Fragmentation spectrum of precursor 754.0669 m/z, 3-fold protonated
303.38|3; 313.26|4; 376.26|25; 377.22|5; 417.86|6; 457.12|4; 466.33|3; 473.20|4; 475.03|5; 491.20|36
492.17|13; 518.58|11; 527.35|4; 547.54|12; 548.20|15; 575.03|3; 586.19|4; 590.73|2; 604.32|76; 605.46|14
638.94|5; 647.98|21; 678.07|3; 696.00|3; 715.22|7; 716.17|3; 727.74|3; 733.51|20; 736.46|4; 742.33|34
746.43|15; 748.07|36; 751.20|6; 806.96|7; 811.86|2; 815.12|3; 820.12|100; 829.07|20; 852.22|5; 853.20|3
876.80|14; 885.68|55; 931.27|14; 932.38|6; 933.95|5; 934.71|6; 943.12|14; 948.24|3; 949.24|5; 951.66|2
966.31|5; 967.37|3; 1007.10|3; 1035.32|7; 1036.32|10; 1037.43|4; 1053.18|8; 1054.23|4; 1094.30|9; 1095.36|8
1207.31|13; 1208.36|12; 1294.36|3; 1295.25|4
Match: (+229.16)-SGNQVSEYISNTFLDK(+229.16) 0.99
Molecular formula: C94[13C]8H160N22[15N]2O33; Calculated monoisotopic mass: 2259.1789 Da; Matched intensity: 74%; Backbone bonds with an ion: 10 of 15; Observed mass: 2259.179 Da
Identified fragments: 491.20 (y2); 751.20 (y4); 852.22 (y5); 966.31 (y6); 715.22 (b5); 931.27 (b7); 1094.30 (b8); 548.20 (b8 2+); 1207.31 (b9); 1294.36 (b10); 647.98 (b10 2+); 829.07 (b13 2+); 885.68 (b14 2+); 943.12 (b15 2+); 473.20 (y2-H2O); 586.19 (y3-H2O); 1035.32 (y7-H2O); 1036.32 (y7-NH3); 746.43 (b12-H2O 2+); 820.12 (b13-H2O 2+); 376.26 (y1 or y4 2+); 604.32 (y3 or b9 2+); 876.80 (b14-H2O 2+ or b14-NH3 2+); 748.07 (precursor-H2O 3+); 492.17 (y2 M+1); 716.17 (b5 M+1); 853.20 (y5 M+1); 932.38 (b7 M+1); 967.37 (y6 M+1); 1037.43 (y7-NH3 M+1); 1095.36 (b8 M+1); 1208.36 (b9 M+1)

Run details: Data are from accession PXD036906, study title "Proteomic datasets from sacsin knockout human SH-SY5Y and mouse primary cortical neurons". The sample derives from Mus musculus. The enzyme used for digestion was trypsin. The peptide ions were fragmented by CID. Fragments were measured at unit resolution, so match them within 0.5 m/z.